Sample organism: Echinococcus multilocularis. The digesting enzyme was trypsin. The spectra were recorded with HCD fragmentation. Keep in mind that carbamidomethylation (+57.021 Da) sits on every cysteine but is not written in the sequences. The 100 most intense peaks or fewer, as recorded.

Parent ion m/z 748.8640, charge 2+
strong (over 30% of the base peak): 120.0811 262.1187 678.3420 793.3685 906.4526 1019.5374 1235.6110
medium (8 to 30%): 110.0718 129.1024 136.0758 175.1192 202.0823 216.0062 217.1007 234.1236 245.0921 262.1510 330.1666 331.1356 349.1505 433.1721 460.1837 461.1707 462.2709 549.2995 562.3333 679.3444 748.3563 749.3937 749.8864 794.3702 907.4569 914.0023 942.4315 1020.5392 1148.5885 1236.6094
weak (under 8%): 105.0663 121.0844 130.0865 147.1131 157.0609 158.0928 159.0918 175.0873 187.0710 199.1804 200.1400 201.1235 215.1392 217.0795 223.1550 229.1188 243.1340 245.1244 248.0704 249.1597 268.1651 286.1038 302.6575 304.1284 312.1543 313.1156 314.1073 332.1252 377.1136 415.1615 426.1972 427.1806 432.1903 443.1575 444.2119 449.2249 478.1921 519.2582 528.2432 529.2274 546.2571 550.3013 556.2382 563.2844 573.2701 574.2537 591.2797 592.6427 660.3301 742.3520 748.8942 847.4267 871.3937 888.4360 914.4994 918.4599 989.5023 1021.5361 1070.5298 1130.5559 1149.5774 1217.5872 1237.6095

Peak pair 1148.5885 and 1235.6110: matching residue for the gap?
The residue matching the gap of 87.0225 is serine (S), residue mass 87.0320.

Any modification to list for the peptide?
Modifications to report: none.

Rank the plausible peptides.
FNSELIDESSISR (confidence 0.99)

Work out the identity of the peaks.
120.0811 -> F immonium | 121.0844 -> F immonium isotope | 158.0928 -> y1-NH3 | 175.1192 -> y1 | 201.1235 -> SI internal | 202.0823 -> NS internal | 215.1392 -> EL-CO internal | 229.1188 -> ID internal | 234.1236 -> a2 | 243.1340 -> EL internal | 245.0921 -> b2-NH3 | 245.1244 -> y2-NH3 | 262.1187 -> b2 | 262.1510 -> y2 | 312.1543 -> SEL-H2O internal | 330.1666 -> SEL internal | 332.1252 -> b3-NH3 | 349.1505 -> b3 | 444.2119 -> NSEL internal | 460.1837 -> b4-H2O | 461.1707 -> b4-NH3 | 462.2709 -> y4 | 478.1921 -> b4 | 549.2995 -> y5 | 550.3013 -> y5 isotope | 563.2844 -> a5 | 573.2701 -> b5-H2O | 574.2537 -> b5-NH3 | 591.2797 -> b5 | 660.3301 -> y6-H2O | 678.3420 -> y6 | 679.3444 -> y6 isotope | 793.3685 -> y7 | 794.3702 -> y7 isotope | 888.4360 -> y8-H2O | 906.4526 -> y8 | 907.4569 -> y8 isotope | 1019.5374 -> y9 | 1020.5392 -> y9 isotope | 1021.5361 -> y9 2nd isotope | 1148.5885 -> y10 | 1235.6110 -> y11 | 1236.6094 -> y11 isotope | 1237.6095 -> y11 2nd isotope

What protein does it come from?
Proteasome subunit alpha type (EmuJ_001120300, A0A068YF74), residues 51 to 63.

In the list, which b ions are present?
b2, b3, b4 and b5.

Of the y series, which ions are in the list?
y1, y2, y4, y5, y6, y7, y8, y9, y10 and y11.

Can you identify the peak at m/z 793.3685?
The identity of the m/z 793.3685 peak is y7: the last 7 residues (DESSISR), charge 1+.